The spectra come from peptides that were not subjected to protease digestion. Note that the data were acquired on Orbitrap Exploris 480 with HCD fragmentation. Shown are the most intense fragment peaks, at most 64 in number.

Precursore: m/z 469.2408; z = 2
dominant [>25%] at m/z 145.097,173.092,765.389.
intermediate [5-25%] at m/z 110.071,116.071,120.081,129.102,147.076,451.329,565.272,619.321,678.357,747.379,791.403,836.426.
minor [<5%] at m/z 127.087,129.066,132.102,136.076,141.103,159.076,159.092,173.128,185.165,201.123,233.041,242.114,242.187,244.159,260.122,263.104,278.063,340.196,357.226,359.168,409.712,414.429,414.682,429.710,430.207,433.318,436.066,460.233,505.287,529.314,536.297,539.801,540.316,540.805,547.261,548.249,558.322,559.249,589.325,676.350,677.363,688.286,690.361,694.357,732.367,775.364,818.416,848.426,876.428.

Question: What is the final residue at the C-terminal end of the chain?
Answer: Alanine, i.e. A.

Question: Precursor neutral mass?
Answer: Evaluating 2 × (m/z − 1.00728) gives 936.467 Da.

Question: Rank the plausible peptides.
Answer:
  TASLRFDGA [very strong, 99%]

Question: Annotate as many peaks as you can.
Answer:
- y7, 765.39
- a2, 145.10
- b2, 173.09
- y8, 836.43
- y6, 678.36
- immonium F, 120.08
- y5, 565.27
- y2, 147.08
- y7-H2O, 747.38
- b7, 791.40
- SL-CO internal, 173.13
- y8-H2O, 818.42
- b5, 529.31
- b3, 260.12
- b3-H2O, 242.11
- b8, 848.43
- SLR internal, 357.23
- precursor-H2O++, 460.23
- SL internal, 201.12
- y5-NH3, 548.25
- y2-H2O, 129.07
- y5-H2O, 547.26
- FD internal, 263.10
- AS internal, 159.08
- y8-H2O++, 409.71

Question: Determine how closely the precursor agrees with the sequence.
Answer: The calculated m/z equals 469.2405; accordingly, the error equals +0.6 ppm.